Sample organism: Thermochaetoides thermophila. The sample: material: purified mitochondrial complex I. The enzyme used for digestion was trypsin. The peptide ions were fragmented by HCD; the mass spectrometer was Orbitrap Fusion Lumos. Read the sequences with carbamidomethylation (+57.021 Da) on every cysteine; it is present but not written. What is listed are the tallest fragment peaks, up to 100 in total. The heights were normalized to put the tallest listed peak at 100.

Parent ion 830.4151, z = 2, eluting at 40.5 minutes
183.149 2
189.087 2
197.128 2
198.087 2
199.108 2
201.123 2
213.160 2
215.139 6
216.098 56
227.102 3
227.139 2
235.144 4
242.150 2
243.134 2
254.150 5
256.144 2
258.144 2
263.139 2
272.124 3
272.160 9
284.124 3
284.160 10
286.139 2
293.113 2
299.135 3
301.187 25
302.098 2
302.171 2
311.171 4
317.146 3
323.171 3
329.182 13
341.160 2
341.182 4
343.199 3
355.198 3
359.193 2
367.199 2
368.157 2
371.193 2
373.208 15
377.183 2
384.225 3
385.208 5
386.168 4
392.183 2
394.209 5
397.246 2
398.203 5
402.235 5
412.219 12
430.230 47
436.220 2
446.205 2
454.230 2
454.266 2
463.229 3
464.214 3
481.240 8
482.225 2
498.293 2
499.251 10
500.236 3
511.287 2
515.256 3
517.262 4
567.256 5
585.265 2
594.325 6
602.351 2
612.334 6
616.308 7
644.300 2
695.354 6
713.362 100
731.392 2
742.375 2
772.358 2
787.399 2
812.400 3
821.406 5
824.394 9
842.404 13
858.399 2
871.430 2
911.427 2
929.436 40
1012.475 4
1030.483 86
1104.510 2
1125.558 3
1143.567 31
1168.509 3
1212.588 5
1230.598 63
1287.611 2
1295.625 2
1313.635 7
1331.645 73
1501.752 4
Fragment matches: y_3 = 373.208, y_5 = 616.308, y_6 = 713.362, y_7 = 842.404, y_8 = 929.436, y_9 = 1030.483, y_10 = 1143.567, y_12 = 1331.645, y_14 = 1501.752, b_3 = 216.098, b_4 = 329.182, b_5 = 430.230, b_6 = 517.262, b_8 = 731.392, b_12 = 1230.598, b_13 = 1287.611, y_2-18 = 258.144, y_3-18 = 355.198, y_6-18 = 695.354, y_7-18 = 824.394, y_8-18 = 911.427, y_9-18 = 1012.475, y_10-18 = 1125.558, y_12-18 = 1313.635, y_14-18^2 = 742.375, b_3-18 = 198.087, b_4-18 = 311.171, b_5-18 = 412.219, b_6-18 = 499.251, b_7-18 = 612.334, b_12-18 = 1212.588, a_4 = 301.187, a_5 = 402.235, parent-18^2 = 821.406, TS internal = 189.087, LT-18 internal = 197.128, EP-28 internal = 199.108, SL internal = 201.123, LT internal = 215.139, EP internal = 227.102, AGL internal = 242.150, GLT-18 internal = 254.150, GLT internal = 272.160, GPE internal = 284.124, LTS-18 internal = 284.160, LTS internal = 302.171, PWG internal = 341.160, AGLT internal = 343.199, GLTS internal = 359.193, PWGPE internal = 567.256
Proposed peptide: SAGLTSLTSEPWGPEK
Conf.: 0.99
Molecular formula: C73H114N18O26; Calculated mass: 1658.8152 Da; Share of listed intensity explained: 85%; Bond coverage: 12 of 15; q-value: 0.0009; Precursor neutral mass: 1658.816 Da; Peptide ends: one end was not made by the enzyme; Order not shown by the fragments: S1-A2, P14-K16